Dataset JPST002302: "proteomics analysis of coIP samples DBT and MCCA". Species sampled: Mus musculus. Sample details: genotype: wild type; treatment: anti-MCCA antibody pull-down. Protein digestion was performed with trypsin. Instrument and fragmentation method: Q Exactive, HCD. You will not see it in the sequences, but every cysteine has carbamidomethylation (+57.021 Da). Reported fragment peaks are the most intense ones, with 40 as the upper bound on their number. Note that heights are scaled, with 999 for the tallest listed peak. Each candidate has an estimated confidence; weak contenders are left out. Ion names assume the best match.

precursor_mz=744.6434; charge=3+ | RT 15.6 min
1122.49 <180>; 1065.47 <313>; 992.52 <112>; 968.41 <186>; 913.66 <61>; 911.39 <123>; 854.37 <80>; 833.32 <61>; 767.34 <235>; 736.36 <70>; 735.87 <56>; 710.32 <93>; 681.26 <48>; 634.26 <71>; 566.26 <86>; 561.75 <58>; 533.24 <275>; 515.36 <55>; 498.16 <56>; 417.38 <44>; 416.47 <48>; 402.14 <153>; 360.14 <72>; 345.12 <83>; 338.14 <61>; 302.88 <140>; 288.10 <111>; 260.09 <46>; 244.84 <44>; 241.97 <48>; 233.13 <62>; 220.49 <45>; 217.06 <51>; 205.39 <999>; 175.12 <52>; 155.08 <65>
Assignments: 175.12 [y1]; 566.26 [y6]; 710.32 [y8]; 767.34 [y9]; 854.37 [y10]; 911.39 [y11]; 968.41 [y12]; 1065.47 [y13]; 533.24 [y13++]; 1122.49 [y14]; 561.75 [y14++]; 288.10 [b2]; 345.12 [b3]; 402.14 [b4]; 833.32 [b9]; 338.14 [b4-CH4SO]; 155.08 [int. GP]
Proposed peptides:
* (+26)-NM(ox)GGPYGGGNYGPGGSGGSGGYGGR, 90%
Modifications: an acetaldehyde adduct on the N-terminus and oxidation on M2; Calculated mass: 2230.9086 Da; Bonds covered: 13 of 24; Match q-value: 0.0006; Measured neutral mass: 2230.908 Da